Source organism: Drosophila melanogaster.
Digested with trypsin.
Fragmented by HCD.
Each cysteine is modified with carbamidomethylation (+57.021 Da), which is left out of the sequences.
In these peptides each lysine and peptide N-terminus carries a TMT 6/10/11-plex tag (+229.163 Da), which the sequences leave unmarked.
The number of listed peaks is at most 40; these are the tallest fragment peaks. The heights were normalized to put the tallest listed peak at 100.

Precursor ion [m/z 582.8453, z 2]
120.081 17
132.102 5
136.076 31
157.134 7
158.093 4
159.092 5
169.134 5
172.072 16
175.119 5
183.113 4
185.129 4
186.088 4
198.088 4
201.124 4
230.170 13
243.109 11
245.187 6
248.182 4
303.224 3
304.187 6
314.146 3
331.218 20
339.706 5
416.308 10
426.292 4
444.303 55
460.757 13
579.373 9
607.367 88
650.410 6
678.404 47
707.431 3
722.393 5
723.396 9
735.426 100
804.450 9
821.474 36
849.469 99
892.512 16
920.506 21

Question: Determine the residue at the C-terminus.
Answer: L/I (leucine or isoleucine).

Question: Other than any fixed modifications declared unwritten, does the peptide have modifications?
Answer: The answer is no.

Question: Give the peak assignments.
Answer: {"y1": 132.102, "y2": 245.187, "b1": 331.218, "b2": 444.303, "b3": 607.367, "b4": 678.404, "b5": 735.426, "b6": 849.469, "b7": 920.506, "b2-H2O": 426.292, "a1": 303.224, "a2": 416.308, "a3": 579.373, "a4": 650.410, "a5": 707.431, "a6": 821.474, "a7": 892.512, "int AI-CO": 157.134, "int NA-CO": 158.093, "int GN": 172.072, "int AI": 185.129, "int NA": 186.088, "int AGN": 243.109, "int AGNA": 314.146, "immonium Y": 136.076, "cleaved tag": 230.170}

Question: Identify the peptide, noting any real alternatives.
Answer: TIYAGNAIL
Certainty: confident, 99%

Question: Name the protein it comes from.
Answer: LD07532p (wal, Q7KLW5), residues 156 to 164.